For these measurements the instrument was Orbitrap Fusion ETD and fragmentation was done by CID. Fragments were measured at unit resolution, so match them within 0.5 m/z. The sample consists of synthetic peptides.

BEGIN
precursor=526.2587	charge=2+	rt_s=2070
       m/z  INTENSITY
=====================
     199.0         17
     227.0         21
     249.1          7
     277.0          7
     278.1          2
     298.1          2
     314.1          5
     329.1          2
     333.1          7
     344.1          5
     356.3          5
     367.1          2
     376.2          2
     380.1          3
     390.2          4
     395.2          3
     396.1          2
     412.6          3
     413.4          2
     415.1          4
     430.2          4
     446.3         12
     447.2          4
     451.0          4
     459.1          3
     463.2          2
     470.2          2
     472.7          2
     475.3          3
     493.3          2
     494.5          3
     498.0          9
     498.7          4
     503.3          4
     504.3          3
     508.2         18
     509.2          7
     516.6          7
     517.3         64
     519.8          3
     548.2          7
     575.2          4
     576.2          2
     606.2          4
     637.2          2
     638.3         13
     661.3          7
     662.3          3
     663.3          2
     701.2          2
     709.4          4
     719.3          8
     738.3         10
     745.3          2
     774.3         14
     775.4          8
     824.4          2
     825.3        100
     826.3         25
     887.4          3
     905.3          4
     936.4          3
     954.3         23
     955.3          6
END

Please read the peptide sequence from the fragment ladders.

The precursor is at m/z 526.2587, its charge is 2+, and its neutral mass is 1050.503 Da.

y series, reading in from the C-terminus, initial value water plus a proton (19.018):
y2 333.1: +314.1 = possibly K/Q + W
y3 446.3: +113.2 = L/I
y4 575.2: +128.9 = E
y5 738.3: +163.1 = Y
y6 825.3: +87.0 = S
y7 954.3: +129.0 = E
The last y ion falls 97.2 short of MH+, which corresponds to P

We read the b series from the N-terminus, starting from a proton (1.007):
b2 227.0: +226.0 = possibly E + P, or L/I + L/I
b3 314.1: +87.1 = S
b5 606.2: +292.1 = possibly E + Y
b6 719.3: +113.1 = L/I
b7 905.3: +186.0 = W
From the last b ion to the whole peptide (MH+, less water): 128.2 = K/Q

The peptide comes out as PESYELWK, calculated mass 1050.502 Da. The masses do not tell L from I or K from Q, so that choice is not read from the ladders.

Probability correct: 99%
Ions assigned: a2 at 199.0, b2 at 227.0, b3 at 314.1, y2 at 333.1, y3 at 446.3, y3 iso1 at 447.2, b4-H2O at 459.1, precursor-H2O++ at 517.3, y4 at 575.2, y4 iso1 at 576.2, b5 at 606.2, b6-H2O at 701.2, b6 at 719.3, y5 at 738.3, y6 at 825.3, y6 iso1 at 826.3, b7-H2O at 887.4, b7 at 905.3, y7-H2O at 936.4, y7 at 954.3, y7 iso1 at 955.3